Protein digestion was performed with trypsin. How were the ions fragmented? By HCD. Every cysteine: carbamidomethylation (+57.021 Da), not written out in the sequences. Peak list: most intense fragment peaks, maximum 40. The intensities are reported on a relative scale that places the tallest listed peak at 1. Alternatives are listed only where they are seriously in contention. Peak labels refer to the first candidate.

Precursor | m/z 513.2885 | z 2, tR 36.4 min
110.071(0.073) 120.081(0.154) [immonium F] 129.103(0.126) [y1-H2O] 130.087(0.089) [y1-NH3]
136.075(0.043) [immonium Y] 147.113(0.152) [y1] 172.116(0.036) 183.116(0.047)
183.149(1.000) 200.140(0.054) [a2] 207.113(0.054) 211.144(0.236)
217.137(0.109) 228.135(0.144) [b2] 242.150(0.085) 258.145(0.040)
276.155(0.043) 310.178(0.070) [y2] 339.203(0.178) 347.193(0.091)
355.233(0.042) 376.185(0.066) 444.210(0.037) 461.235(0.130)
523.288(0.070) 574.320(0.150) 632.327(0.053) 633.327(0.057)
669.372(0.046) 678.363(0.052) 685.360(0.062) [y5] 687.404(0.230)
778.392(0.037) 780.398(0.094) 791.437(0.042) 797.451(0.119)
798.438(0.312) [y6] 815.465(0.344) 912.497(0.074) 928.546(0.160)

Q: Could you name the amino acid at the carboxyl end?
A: It is lysine (K).

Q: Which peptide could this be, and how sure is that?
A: {"INIFDIYK": "90%", "LNIFDIYK": "5%"}
The sequence fits with Ile and with Leu.

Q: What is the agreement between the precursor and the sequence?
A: The mass error is +3.0 ppm, as the calculated m/z is 513.2869.

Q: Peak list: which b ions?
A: b2.

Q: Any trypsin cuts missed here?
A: Missed cleavages: none.